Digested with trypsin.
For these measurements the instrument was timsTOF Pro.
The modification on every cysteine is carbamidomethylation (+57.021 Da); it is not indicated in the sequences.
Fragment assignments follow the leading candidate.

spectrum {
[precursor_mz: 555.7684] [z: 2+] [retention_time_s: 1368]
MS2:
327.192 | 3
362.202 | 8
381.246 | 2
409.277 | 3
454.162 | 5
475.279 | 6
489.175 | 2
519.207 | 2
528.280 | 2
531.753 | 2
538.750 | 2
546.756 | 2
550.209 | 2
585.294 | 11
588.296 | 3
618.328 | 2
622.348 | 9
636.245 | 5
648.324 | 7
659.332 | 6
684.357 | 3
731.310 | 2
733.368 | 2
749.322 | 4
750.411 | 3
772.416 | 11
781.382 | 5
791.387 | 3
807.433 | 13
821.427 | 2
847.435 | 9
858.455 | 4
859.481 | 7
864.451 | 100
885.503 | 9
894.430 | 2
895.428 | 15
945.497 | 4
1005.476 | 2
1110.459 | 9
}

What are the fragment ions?
362.20 is y3, 475.28 is y4, 622.35 is y5, 750.41 is y6, 807.43 is y7, 864.45 is y8, 489.18 is b5, 636.25 is b6, 749.32 is b7, 847.44 is y8-NH3, 731.31 is b7-H2O, 546.76 is precursor-H2O++

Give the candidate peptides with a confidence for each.
DMGGQFLTNK
Reliability: 0.90